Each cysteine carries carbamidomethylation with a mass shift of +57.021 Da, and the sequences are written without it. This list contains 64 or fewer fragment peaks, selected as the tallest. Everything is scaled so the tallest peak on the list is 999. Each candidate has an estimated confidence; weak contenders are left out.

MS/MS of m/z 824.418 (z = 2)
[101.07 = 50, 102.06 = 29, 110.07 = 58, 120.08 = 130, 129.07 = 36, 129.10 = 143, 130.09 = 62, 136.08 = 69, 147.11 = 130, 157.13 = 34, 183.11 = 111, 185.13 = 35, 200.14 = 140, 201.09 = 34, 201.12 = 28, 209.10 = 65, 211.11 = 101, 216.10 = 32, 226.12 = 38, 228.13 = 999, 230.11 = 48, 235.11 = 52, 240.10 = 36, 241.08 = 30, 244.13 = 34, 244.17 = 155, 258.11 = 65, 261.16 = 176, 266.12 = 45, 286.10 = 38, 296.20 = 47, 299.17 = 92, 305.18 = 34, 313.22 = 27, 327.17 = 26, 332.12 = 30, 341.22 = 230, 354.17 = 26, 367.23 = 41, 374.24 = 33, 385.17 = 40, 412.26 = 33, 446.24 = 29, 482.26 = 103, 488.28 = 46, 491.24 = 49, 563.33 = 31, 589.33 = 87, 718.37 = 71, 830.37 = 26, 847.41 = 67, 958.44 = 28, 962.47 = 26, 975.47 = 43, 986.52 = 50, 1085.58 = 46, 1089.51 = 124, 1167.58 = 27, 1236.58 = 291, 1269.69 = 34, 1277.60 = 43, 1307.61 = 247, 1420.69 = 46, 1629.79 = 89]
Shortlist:
- LNIAFNQEETNINK (very high)
Modified residues: none
Theoretical neutral mass: 1646.8264 Da
Species: Danio rerio
Peaks accounted for:
* 228.13 = b2
* 1236.58 = y10
* 1307.61 = y11
* 341.22 = b3
* 261.16 = y2
* 129.10 = y1-H2O
* 200.14 = a2
* 147.11 = y1
* 120.08 = imm(F)
* 1089.51 = y9
* 211.11 = b2-NH3
* 299.17 = internal NIA
* 589.33 = y5
* 718.37 = y6
* 847.41 = y7
* 258.11 = internal QE
* 130.09 = y1-NH3
* 101.07 = imm(Q)
* 230.11 = internal QE-CO
* 488.28 = y4
* 975.47 = y8
* 240.10 = internal QE-H2O
* 185.13 = internal IA
* 157.13 = internal IA-CO
* 244.13 = y2-NH3
* 412.26 = b4
* 374.24 = y3
* 216.10 = internal TN
* 102.06 = imm(E)
* 446.24 = internal NIAF
* 958.44 = y8-NH3
* 313.22 = a3

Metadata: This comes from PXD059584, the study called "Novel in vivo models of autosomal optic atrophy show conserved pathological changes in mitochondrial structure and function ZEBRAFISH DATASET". organism=Danio rerio. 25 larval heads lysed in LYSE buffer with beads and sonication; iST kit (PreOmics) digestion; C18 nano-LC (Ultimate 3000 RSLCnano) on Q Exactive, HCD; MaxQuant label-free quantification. Sample conditions: material: larval heads. Proteins were digested with trypsin. Mass spectrometer: Q Exactive. Processing: isotope clusters collapsed and converted to charge 1; other peaks left as measured.